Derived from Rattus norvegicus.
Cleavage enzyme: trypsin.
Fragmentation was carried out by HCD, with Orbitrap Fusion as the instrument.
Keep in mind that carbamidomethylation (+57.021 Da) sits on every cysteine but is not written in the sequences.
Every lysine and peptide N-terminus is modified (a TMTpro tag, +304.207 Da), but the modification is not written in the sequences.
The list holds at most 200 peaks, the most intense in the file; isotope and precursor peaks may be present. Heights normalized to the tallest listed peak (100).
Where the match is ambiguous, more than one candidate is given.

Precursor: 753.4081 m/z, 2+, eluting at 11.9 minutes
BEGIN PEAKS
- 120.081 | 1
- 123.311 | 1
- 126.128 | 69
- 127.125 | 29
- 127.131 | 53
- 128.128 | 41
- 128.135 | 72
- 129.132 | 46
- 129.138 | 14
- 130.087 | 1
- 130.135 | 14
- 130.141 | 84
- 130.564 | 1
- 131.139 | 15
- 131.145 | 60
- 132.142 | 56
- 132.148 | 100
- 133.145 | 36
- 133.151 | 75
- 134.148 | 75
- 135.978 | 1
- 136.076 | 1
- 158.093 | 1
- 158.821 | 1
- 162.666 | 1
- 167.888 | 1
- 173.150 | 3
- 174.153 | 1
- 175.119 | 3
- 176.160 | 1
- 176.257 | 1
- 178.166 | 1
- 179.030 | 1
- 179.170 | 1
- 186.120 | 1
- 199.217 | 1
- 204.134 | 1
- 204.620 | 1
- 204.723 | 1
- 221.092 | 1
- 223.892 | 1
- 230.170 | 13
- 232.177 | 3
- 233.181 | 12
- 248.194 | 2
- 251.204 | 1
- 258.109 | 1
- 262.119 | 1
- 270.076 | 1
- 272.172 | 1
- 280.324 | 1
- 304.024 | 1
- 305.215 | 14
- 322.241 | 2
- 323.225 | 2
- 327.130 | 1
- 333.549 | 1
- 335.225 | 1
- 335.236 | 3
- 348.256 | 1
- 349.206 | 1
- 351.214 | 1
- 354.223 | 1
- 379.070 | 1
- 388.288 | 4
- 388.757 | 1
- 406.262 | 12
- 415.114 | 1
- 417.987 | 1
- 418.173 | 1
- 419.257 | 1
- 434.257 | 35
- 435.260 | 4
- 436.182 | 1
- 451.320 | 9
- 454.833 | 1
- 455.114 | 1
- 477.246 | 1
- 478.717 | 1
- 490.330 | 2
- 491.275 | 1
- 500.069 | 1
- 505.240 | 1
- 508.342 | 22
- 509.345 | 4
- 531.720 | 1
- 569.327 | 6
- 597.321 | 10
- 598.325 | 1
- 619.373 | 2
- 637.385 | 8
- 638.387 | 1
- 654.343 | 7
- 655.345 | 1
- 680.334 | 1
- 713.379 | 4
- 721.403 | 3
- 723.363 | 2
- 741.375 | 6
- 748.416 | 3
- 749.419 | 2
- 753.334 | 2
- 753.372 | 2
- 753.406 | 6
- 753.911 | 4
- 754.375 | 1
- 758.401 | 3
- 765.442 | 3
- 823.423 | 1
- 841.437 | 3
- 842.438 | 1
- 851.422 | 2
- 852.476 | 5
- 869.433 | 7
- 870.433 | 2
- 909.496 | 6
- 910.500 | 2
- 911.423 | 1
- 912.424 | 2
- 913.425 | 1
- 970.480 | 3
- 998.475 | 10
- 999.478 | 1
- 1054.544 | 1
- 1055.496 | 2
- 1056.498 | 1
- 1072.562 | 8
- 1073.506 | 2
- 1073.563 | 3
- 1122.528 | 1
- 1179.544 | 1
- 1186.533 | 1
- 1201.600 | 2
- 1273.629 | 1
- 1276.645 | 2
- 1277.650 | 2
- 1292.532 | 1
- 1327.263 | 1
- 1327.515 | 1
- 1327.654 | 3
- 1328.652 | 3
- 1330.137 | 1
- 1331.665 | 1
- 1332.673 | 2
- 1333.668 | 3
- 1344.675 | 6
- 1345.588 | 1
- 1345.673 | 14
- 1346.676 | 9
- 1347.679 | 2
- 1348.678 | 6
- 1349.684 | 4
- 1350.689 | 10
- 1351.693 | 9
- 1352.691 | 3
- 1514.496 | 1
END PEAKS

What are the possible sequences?
1. EYGSQEGK | 0.99

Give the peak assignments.
126.128 [tag reporter], 127.125 [tag reporter], 127.131 [tag reporter], 128.128 [tag reporter], 128.135 [tag reporter], 129.132 [tag reporter], 129.138 [tag reporter], 130.135 [tag reporter], 130.141 [tag reporter], 131.139 [tag reporter], 131.145 [tag reporter], 132.142 [tag reporter], 132.148 [tag reporter], 133.145 [tag reporter], 133.151 [tag reporter], 134.148 [tag reporter], 136.076 [Y immonium], 221.092 [internal YG], 258.109 [internal QE], 305.215 [cleaved tag], 406.262 [a1], 434.257 [b1], 435.260 [b1 iso1], 436.182 [internal YGSQ], 451.320 [y1], 490.330 [y2-H2O], 508.342 [y2], 509.345 [y2 iso1], 569.327 [a2], 597.321 [b2], 598.325 [b2 iso1], 619.373 [y3-H2O], 637.385 [y3], 638.387 [y3 iso1], 654.343 [b3], 655.345 [b3 iso1], 713.379 [a4], 723.363 [b4-H2O], 741.375 [b4], 748.416 [y4-NH3], 749.419 [y4-NH3 iso1], 753.406 [parent++], 753.911 [parent++ iso1], 765.442 [y4], 841.437 [a5], 842.438 [a5 iso1], 851.422 [b5-H2O], 852.476 [y5], 869.433 [b5], 870.433 [b5 iso1], 909.496 [y6], 910.500 [y6 iso1], 970.480 [a6], 998.475 [b6], 999.478 [b6 iso1], 1054.544 [y7-H2O], 1055.496 [b7], 1056.498 [b7 iso1], 1072.562 [y7], 1073.563 [y7 iso1]

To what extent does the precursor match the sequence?
theoretical_mz=753.4082; error=-0.1 ppm.

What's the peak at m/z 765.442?
Ion: y4. m/z: 765.442. Corresponds to the last 4 residues (QEGK), charge 1+.

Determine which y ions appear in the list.
y1, y2, y3, y4, y5, y6 and y7.